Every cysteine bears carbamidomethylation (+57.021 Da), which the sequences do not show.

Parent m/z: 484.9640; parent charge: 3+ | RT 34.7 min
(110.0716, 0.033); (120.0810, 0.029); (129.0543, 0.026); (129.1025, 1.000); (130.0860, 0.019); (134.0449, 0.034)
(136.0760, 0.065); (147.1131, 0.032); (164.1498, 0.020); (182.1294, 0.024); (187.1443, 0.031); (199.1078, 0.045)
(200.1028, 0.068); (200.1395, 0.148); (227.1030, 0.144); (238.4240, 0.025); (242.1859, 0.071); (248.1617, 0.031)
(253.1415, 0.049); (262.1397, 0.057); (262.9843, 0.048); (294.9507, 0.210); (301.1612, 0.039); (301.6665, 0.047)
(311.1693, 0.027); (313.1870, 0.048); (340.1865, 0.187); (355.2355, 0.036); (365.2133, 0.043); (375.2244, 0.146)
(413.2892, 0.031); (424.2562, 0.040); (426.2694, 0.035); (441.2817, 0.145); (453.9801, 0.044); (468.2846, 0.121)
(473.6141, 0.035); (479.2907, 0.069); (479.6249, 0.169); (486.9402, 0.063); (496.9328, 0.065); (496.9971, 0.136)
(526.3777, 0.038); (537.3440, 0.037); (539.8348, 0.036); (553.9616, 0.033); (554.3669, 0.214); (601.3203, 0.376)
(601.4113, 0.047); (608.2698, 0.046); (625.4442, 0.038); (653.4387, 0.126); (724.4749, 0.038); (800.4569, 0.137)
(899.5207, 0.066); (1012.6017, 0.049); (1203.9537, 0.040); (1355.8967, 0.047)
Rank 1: KAQILVAKPELKD (confidence 99%)
Monoisotopic mass: 1451.8712 Da; Error: -0.7 ppm; From protein: Chromobox protein homolog 2 (CBX2, Q14781); Organism: Homo sapiens; Neutral mass: 1451.870 Da; Stretches of unproven order: K1-A2, Q3-I4, P9-E10
Peaks accounted for: y(1) +D (134.0449) | y(2) +K (262.1397) | y(3) +L (375.2244) | y(5) +PE (601.3203) | y(5) 2+ (301.1612) | y(6) 2+ +K (365.2133) | y(7) +A (800.4569) | y(8) +V (899.5207) | y(9) +L (1012.6017) | b(2) +KA (200.1395) | b(4) +QI (441.2817) | b(5) +L (554.3669) | b(6) +V (653.4387) | b(7) +A (724.4749) | b(10) 2+ +KPE (539.8348) | b(2)-H2O (182.1294) | b(3)-NH3 (311.1693) | b(4)-NH3 (424.2562) | b(5)-NH3 (537.3440) | a(4) (413.2892) | a(6) (625.4442) | precursor-NH3 3+ (479.2907) | int AQI (313.1870) | int PEL (340.1865) | int QIL (355.2355) | int AQIL (426.2694) | int KPEL (468.2846)

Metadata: Source organism: Homo sapiens. Spectra were acquired by HCD fragmentation.